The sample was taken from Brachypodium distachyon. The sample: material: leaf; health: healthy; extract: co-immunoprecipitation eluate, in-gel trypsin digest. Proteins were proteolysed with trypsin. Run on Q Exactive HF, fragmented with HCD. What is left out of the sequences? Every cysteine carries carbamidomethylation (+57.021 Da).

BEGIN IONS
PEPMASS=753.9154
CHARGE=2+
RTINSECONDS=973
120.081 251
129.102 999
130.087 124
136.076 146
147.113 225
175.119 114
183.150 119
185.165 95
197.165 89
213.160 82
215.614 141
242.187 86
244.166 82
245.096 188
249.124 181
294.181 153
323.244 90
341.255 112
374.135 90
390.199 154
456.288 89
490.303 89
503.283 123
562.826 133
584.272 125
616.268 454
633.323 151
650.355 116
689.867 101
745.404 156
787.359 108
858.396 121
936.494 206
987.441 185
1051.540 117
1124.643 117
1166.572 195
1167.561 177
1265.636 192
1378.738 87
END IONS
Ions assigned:
147.113  y1 +K
390.199  y3 +NE
503.283  y4 +L
650.355  y5 +F
1051.540  y9
1166.572  y10 +D
1265.636  y11 +V
633.323  y11++
1378.738  y12 +L
689.867  y12++
242.187  b2 +KL
341.255  b3 +V
456.288  b4 +D
129.102  y1-H2O
130.087  y1-NH3
323.244  b3-H2O
745.404  precursor-NH3++
120.081  imm F
Assignment: KLVDDASKFLNEK (99%)
Elemental formula: C67H111N17O22 | Monoisotopic mass: 1505.8090 Da | Precursor error: +4.8 ppm | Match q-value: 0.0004 | Organism: Brachypodium distachyon | Order not shown by the fragments: D5-K8, N11-E12